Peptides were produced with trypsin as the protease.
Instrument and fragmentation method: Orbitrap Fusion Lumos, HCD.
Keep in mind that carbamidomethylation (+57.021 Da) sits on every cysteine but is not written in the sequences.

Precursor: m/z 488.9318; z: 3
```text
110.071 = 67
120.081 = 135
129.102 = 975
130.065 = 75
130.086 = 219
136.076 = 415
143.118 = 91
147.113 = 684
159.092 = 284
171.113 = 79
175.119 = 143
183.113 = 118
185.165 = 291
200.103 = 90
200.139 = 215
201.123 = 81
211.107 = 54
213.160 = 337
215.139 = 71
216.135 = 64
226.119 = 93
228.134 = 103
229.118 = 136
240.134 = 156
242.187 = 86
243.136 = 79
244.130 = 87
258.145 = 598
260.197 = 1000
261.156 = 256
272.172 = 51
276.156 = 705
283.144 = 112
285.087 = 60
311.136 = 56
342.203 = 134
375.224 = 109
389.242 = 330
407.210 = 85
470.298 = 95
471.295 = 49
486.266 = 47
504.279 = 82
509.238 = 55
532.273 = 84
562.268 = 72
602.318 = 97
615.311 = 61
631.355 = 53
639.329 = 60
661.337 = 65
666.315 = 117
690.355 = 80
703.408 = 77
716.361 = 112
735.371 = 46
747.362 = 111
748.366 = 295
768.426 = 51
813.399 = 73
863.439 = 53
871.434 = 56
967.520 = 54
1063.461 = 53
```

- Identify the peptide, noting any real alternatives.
  VAQAQAQHELEIK
Est. probability: 99%
Alternative assignments: none

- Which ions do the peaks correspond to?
  110.071 = Imm-H; 129.102 = y1-H2O; 130.086 = y1-NH3; 143.118 = a2; 147.113 = y1; 171.113 = b2; 242.187 = y2-H2O; 260.197 = y2; 389.242 = y3; 509.238 = HELE internal; 639.329 = y11-NH3++; 768.426 = y6; 967.520 = y8

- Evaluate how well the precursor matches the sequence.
  +0.2 ppm, based on a calculated m/z of 488.9317.

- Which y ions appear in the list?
  y1, y2, y3, y6 and y8.

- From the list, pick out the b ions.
  b2.